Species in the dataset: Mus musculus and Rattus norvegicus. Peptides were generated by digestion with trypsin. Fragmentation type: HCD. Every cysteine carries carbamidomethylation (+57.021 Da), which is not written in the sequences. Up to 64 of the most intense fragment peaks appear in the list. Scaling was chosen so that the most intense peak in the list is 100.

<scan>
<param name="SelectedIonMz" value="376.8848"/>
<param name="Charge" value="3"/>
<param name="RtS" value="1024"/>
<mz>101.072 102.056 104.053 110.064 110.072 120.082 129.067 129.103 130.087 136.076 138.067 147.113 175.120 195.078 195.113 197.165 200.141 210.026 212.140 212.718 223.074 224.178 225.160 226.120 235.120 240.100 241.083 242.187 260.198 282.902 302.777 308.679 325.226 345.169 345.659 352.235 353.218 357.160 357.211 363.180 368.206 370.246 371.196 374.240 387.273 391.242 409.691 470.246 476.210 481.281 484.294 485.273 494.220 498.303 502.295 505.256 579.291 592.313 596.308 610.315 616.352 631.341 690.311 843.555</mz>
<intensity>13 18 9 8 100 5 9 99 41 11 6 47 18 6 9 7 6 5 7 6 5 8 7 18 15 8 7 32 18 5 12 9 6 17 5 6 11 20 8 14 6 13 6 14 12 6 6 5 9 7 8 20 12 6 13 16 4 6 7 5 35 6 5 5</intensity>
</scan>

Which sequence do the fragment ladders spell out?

Precursor m/z 376.8848 at 3+ works out to 1127.633 Da neutral mass.

With water plus a proton (19.018) as the starting point, the y ladder from the C-terminus reads:
y1 147.113: +128.095 = K
y2 260.198: +113.085 = L/I
y3 374.240: +114.042 = N
y4 502.295: +128.055 = Q
y5 631.341: +129.046 = E
From the last y ion to the whole peptide (MH+): 497.30 = residues left unassigned

b series (read from the N-terminus; start 1.007, a proton):
b2 242.187: +241.180 = perhaps K + L/I (order unknown)
b3 370.246: +128.059 = Q
b4 498.303: +128.057 = Q

Together the steps give [241.180]QQEQNLK, with each open stretch written as its mass. Read L as L or I.

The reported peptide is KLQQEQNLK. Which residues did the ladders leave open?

KL weighs 241.179, for the gap of 241.180.
Calculated mass 1127.630 Da; observed 1127.633 Da.

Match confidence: 99%
Ion assignments: 147.113 (y1), 260.198 (y2), 374.240 (y3), 502.295 (y4), 631.341 (y5), 242.187 (b2), 370.246 (b3), 498.303 (b4), 129.103 (y1-H2O), 130.087 (y1-NH3), 357.211 (y3-NH3), 485.273 (y4-NH3), 371.196 (y6-H2O++), 224.178 (b2-H2O), 225.160 (b2-NH3), 352.235 (b3-H2O), 353.218 (b3-NH3), 481.281 (b4-NH3), 610.315 (b5-NH3), 101.072 (imm Q), 102.056 (imm E)